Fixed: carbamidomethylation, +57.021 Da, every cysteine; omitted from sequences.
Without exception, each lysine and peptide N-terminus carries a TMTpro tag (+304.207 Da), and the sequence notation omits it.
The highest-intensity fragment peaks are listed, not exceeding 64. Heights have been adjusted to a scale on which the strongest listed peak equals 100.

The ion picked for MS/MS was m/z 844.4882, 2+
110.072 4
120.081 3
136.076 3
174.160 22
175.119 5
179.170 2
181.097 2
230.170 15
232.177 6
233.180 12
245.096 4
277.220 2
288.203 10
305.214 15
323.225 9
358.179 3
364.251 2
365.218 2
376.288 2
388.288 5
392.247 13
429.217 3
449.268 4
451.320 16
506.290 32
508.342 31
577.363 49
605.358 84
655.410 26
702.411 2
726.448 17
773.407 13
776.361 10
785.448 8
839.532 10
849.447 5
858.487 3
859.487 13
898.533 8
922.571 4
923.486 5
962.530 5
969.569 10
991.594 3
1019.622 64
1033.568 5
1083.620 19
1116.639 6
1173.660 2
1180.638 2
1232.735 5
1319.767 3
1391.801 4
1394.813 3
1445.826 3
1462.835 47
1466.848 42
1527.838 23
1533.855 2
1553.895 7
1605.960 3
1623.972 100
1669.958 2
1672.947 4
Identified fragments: y1 (451.320) | y2 (508.342) | y3 (655.410) | y4 (726.448) | y5 (839.532) | y7 (1083.620) | b1 (392.247) | b2 (449.268) | b3 (506.290) | b4 (605.358) | b5 (702.411) | b6 (849.447) | b7 (962.530) | b8 (1033.568) | b9 (1180.638) | y6-CH4SO (922.571) | y7-CH4SO (1019.622) | y10-CH4SO (1232.735) | b6-CH4SO (785.448) | b7-CH4SO (898.533) | b8-CH4SO (969.569) | b9-CH4SO (1116.639) | b10-CH4SO (1173.660) | a1 (364.251) | a4 (577.363) | internal PM(ox)L (358.179) | internal PM(ox)LA (429.217) | imm F (120.081) | whole tag (305.214)
Assignment: SGGVPM(ox)LAFGK [99%]
PTMs: oxidation on M6
Precursor error: -0.3 ppm
Species: Python bivittatus
Precursor neutral mass: 1686.962 Da

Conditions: The sample was prepared from Python bivittatus. Conditions of this sample: material: heart ventricle tissue; mixed: pooled feeding timepoints (TMT multiplex). Digestion: trypsin. Instrument of acquisition: Q Exactive HF-X. Fragment peaks have been charge-reduced to 1+ wherever their charge could be determined.